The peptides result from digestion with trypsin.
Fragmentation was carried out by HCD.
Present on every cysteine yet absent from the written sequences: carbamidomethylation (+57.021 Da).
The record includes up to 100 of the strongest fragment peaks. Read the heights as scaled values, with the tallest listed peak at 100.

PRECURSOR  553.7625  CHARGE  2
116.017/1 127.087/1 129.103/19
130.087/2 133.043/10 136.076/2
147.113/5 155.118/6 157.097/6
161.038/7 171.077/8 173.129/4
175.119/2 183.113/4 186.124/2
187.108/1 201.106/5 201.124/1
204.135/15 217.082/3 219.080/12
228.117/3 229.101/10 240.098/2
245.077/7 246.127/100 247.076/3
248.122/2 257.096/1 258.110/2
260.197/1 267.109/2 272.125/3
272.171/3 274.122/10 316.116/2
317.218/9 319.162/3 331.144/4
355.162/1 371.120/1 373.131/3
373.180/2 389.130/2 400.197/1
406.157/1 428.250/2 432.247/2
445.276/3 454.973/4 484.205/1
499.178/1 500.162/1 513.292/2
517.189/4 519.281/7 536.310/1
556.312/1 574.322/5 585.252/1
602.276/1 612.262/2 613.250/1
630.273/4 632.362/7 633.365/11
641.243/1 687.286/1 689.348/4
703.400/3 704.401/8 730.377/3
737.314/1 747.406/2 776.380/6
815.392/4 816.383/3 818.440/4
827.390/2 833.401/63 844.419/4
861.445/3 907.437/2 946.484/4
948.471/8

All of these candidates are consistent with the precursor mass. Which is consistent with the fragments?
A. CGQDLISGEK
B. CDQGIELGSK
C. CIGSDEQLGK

Best fit: C
Matched fragment ions of the b and y series: 2 for A, 3 for B and 11 for C.

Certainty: 99%
Fragment matches:
129.103  y1-H2O
130.087  y1-NH3
133.043  a1
147.113  y1
186.124  y2-H2O
187.108  y2-NH3
204.135  y2
217.082  int(DE-CO)
240.098  int(EQ-H2O)
245.077  int(DE)
246.127  a2
258.110  int(EQ)
274.122  b2
317.218  y3
331.144  b3
389.130  int(GSDE)
428.250  y4-NH3
445.276  y4
556.312  y5-H2O
574.322  y5
689.348  y6
776.380  y7
815.392  y8-H2O
833.401  y8
946.484  y9